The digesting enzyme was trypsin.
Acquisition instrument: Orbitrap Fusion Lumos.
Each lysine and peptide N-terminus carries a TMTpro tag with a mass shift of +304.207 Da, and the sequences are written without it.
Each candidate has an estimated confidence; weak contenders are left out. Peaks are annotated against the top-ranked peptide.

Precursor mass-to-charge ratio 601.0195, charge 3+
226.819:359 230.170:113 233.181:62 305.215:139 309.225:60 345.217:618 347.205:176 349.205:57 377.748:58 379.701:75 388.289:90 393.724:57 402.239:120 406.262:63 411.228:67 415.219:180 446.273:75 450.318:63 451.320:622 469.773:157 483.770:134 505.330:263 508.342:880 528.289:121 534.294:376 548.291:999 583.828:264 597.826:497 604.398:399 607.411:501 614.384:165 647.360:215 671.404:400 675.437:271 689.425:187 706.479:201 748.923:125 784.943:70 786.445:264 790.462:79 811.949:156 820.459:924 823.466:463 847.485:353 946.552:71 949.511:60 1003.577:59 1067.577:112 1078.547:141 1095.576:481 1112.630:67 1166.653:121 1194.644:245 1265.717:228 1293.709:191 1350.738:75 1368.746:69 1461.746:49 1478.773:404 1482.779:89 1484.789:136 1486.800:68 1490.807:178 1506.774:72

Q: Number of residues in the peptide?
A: 10 residues in total.

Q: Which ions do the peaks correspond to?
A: 451.320 -> y1+ +K, 508.342 -> y2+ +G, 607.411 -> y3+ +V, 706.479 -> y4+ +V, 1112.630 -> y7+ +NYE, 689.425 -> b3+ +RID, 345.217 -> b3++, 402.239 -> b4++ +N, 483.770 -> b5++ +Y, 1095.576 -> b6+ +E, 548.291 -> b6++, 1194.644 -> b7+ +V, 597.826 -> b7++, 1293.709 -> b8+ +V, 647.360 -> b8++, 1350.738 -> b9+ +G, 786.445 -> b4-NH3+, 393.724 -> b4-NH3++, 949.511 -> b5-NH3+, 1078.547 -> b6-NH3+, 1067.577 -> a6+, 1166.653 -> a7+, 1265.717 -> a8+, 305.215 -> whole tag

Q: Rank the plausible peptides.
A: RIDNYEVVGK
Assignment confidence: very high
Runners-up: n/a

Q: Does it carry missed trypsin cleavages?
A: Missed cleavage count: 1; located after R1.

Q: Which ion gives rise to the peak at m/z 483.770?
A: The m/z 483.770 peak is b5++, meaning the first 5 residues (RIDNY), charge 2+.